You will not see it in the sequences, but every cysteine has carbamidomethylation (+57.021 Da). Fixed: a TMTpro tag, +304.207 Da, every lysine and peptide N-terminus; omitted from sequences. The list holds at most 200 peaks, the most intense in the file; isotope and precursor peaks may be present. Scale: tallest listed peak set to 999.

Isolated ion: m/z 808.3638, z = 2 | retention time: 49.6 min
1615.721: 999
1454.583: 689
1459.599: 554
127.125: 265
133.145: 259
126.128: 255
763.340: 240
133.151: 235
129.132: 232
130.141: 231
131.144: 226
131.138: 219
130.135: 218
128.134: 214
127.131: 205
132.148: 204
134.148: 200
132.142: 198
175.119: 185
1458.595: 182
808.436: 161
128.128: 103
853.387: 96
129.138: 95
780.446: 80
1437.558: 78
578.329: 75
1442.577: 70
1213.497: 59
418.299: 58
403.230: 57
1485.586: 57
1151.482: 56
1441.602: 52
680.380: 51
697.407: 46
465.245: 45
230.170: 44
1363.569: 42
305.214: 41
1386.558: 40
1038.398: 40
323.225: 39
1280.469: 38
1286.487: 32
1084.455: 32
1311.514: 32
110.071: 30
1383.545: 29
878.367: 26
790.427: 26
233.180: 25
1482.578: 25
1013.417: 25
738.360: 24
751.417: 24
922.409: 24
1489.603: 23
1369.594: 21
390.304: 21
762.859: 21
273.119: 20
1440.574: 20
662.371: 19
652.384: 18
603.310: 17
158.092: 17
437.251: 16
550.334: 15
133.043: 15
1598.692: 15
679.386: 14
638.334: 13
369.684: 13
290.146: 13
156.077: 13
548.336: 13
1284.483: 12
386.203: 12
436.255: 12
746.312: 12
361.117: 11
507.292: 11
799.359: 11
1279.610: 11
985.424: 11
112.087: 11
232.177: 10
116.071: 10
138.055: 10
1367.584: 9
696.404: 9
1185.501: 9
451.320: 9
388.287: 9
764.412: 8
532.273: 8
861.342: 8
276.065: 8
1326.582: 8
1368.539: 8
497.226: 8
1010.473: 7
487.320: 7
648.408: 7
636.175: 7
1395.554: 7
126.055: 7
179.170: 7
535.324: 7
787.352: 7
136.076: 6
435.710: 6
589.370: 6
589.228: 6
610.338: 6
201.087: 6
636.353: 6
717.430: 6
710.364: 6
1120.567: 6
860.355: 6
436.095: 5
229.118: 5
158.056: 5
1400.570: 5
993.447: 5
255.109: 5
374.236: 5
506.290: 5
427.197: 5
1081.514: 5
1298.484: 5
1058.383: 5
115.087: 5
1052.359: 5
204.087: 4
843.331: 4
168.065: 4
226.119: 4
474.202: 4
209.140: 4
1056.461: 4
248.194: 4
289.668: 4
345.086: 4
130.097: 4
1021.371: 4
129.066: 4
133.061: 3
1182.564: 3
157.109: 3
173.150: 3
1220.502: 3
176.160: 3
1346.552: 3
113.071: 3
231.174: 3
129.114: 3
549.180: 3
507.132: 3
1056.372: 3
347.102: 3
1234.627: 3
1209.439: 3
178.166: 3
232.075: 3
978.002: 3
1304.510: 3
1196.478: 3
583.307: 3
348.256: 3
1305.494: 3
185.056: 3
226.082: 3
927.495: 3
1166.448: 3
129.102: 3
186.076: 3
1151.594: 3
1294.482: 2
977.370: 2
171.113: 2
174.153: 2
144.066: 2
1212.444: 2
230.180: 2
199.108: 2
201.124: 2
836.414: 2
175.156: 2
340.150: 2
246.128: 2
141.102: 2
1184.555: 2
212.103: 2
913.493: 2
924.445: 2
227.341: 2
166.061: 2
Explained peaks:
112.087 imm(R-NH3)
126.128 tag reporter
127.125 tag reporter
127.131 tag reporter
128.128 tag reporter
128.134 tag reporter
129.114 imm(R)
129.132 tag reporter
129.138 tag reporter
130.135 tag reporter
130.141 tag reporter
131.138 tag reporter
131.144 tag reporter
132.142 tag reporter
132.148 tag reporter
133.043 imm(C(cam))
133.145 tag reporter
133.151 tag reporter
134.148 tag reporter
157.109 y1-H2O
158.092 y1-NH3
175.119 y1
273.119 y2-NH3
290.146 y2
305.214 whole tag
347.102 internal-DCA
361.117 internal-CAE
386.203 y3-NH3
403.230 y3
436.095 internal-CDC
437.251 a1
465.245 b1
474.202 internal-CAEL
507.132 internal-CDCA
532.273 y4
549.180 internal-LCDC
550.334 a2
578.329 b2
603.310 y5
710.364 a3
738.360 b3
746.312 y6-NH3
763.340 y6
799.359 p-H2O^2
853.387 b4
860.355 y7-H2O
861.342 y7-NH3
878.367 y7
985.424 a5
1013.417 b5
1021.371 y8-NH3
1038.398 y8
1056.461 a6
1084.455 b6
1151.482 y9
1185.501 a7
1213.497 b7
1326.582 b8
1441.602 b9
1615.721 p
Leading candidate: CLCDCAELDR
Assignment confidence: 99%
Alternative assignments: nothing close
Mods: only the fixed ones | Chemical formula: C57[13C]7H107N17[15N]2O23S3 | Monoisotopic mass: 1614.7125 Da | Error: +0.3 ppm | Explained intensity: 64% | Protein match: Tuberin (Tsc2, P49816) | Species: Rattus norvegicus | Peptide ends: one end was not made by the enzyme | Order taken from the database: none

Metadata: Derived from Rattus norvegicus. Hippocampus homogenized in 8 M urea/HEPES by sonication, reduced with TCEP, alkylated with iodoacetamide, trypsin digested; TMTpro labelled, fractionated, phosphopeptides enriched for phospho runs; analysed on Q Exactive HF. Conditions of this sample: material: hippocampus; time: young adult (8 weeks old at start); tmt mix: ethanol gavage and water gavage rats; fraction: 12. The digesting enzyme was trypsin. Which instrument? Q Exactive HF.